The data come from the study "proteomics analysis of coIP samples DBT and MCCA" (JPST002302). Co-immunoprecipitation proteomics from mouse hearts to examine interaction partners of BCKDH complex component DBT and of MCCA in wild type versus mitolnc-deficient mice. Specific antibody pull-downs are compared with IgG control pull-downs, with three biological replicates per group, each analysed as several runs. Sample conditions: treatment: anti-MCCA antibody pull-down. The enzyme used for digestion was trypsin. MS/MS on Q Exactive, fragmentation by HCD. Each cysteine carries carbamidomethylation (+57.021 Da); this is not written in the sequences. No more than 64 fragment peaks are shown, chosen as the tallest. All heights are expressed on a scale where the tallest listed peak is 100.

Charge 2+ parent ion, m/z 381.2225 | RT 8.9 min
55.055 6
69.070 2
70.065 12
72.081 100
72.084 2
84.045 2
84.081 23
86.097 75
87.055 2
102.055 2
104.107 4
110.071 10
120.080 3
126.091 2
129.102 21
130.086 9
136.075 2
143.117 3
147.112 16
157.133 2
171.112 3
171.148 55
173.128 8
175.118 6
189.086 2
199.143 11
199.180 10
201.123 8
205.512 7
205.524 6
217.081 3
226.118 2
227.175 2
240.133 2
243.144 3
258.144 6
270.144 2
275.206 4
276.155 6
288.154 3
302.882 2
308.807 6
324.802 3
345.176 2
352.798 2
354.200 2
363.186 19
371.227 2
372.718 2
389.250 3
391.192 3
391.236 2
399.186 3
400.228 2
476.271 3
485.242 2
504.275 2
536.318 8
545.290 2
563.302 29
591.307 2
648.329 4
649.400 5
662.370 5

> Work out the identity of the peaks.
147.112 → y(1) +K
276.155 → y(2) +E
363.186 → y(3) +S
476.271 → y(4) +L
563.302 → y(5) +S
662.370 → y(6) +V
199.143 → b(2) +VV
129.102 → y(1)-H2O
130.086 → y(1)-NH3
258.144 → y(2)-H2O
345.176 → y(3)-H2O
545.290 → y(5)-H2O
171.148 → a(2)
173.128 → internal SL-CO
189.086 → internal SE-CO
201.123 → internal SL
217.081 → internal SE
270.144 → internal SLS-H2O
288.154 → internal SLS
72.081 → V immonium
84.045 → E-H2O immonium
84.081 → K-NH3 immonium
86.097 → L/I immonium
102.055 → E immonium

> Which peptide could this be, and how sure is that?
1. VVSLSEK | confident, 99%

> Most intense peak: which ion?
The identity of the m/z 72.081 peak is V immonium: the immonium ion of valine.

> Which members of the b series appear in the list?
b2.

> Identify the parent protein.
Calsequestrin-2 (Casq2, O09161), residues 34 to 40.

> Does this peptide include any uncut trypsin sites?
None were missed.